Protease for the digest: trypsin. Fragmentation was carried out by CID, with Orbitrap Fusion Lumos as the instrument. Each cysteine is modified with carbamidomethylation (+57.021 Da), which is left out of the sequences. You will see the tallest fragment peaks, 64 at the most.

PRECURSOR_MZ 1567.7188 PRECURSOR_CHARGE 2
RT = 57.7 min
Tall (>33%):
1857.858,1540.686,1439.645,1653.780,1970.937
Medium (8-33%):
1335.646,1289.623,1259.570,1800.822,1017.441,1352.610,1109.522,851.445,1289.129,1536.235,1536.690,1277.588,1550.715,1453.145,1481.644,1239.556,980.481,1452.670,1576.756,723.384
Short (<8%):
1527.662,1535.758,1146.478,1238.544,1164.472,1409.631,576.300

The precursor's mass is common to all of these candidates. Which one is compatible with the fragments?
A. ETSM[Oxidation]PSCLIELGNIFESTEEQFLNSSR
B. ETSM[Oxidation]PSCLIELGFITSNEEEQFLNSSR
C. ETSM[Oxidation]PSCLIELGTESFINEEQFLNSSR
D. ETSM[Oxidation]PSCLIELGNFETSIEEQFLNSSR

Answer: B
Matching the b and y ions to the spectrum gives 12 for A, 18 for B, 12 for C and 12 for D.

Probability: 0.99
Assigned peaks: 576.300 y5, 723.384 y6, 851.445 y7, 980.481 y8, 1017.441 b9-H2O, 1109.522 y9, 1146.478 b10-H2O, 1164.472 b10, 1238.544 y10, 1239.556 y10 isotope, 1259.570 b11-H2O, 1277.588 b11, 1335.646 y23++, 1352.610 y11, 1439.645 y12, 1452.670 y25++, 1481.644 b13, 1540.686 y13, 1576.756 b14-H2O, 1653.780 y14, 1800.822 y15, 1857.858 y16, 1970.937 y17